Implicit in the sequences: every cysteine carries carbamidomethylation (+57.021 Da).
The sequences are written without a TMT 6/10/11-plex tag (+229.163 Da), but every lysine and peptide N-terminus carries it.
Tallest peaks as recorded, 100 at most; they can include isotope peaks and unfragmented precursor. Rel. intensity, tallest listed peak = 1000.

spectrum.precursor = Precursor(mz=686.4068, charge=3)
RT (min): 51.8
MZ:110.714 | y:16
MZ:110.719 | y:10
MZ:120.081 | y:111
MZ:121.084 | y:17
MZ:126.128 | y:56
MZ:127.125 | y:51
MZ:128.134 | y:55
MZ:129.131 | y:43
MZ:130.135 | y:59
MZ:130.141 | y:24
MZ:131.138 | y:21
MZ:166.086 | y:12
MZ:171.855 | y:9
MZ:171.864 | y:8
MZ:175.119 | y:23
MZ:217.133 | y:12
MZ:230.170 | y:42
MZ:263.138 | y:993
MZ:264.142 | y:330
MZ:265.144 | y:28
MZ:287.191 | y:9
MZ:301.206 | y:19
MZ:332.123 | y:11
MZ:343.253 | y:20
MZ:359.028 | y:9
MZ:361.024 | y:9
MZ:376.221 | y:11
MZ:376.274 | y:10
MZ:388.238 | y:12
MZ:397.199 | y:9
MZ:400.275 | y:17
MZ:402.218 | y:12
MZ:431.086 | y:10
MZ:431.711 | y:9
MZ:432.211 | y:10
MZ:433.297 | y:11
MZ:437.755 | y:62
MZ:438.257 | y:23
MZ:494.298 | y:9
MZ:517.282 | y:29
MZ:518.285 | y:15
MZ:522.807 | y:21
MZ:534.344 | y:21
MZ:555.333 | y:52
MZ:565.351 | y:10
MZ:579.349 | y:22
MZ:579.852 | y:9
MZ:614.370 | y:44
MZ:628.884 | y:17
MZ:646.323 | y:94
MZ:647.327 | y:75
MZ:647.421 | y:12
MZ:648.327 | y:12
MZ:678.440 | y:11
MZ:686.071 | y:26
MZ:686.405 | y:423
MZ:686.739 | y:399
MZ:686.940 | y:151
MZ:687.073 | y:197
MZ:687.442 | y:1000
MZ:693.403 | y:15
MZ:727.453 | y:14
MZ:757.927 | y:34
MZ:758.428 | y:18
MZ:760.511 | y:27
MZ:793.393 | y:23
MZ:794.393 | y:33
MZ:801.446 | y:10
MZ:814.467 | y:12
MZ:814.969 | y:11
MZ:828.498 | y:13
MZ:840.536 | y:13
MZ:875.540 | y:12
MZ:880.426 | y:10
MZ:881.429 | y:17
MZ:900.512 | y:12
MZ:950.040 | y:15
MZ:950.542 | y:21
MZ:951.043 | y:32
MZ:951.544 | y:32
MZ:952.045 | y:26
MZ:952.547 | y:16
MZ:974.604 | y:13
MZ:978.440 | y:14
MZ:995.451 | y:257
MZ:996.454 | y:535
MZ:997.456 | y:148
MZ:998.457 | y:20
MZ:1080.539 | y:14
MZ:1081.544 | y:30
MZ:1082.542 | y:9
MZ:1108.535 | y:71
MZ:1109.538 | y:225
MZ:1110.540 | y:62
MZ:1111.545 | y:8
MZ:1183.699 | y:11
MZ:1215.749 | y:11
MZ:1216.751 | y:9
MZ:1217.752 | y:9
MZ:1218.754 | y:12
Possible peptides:
- GDKDLGIVEEIIAAR [probable]
Mods: only the fixed ones; Molecular formula: C85[13C]8H159N21[15N]2O28; Calculated monoisotopic mass: 2056.1934 Da; Error: +2.5 ppm; Bonds covered: 11 of 14; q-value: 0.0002; Observed mass: 2056.199 Da; Residues the ladder does not order: K3-D4, I12-A14
Explained peaks: 126.128 [reporter] | 127.125 [reporter] | 128.134 [reporter] | 129.131 [reporter] | 130.135 [reporter] | 130.141 [reporter] | 131.138 [reporter] | 175.119 [y1+] | 230.170 [whole tag] | 287.191 [b1+] | 402.218 [b2+] | 437.755 [b4++] | 438.257 [b4++ iso1] | 494.298 [b5++] | 522.807 [b6++] | 579.349 [b7++] | 579.852 [b7++ iso1] | 628.884 [b8++] | 686.405 [parent+++] | 686.739 [parent+++ iso1] | 687.073 [parent+++ iso2] | 693.403 [b9++] | 757.927 [b10++] | 758.428 [b10++ iso1] | 801.446 [y7+] | 814.467 [b11++] | 814.969 [b11++ iso1] | 828.498 [y13++] | 900.512 [y8+] | 1183.699 [y11+]

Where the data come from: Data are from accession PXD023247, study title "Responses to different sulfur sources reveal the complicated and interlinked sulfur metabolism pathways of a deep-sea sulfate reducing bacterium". Sample species: Oceanidesulfovibrio marinus. The sample: run type: fraction series; strain: CS1; material: cells. Proteolysis: trypsin. Spectra were acquired by HCD fragmentation; the instrument was Q Exactive Plus.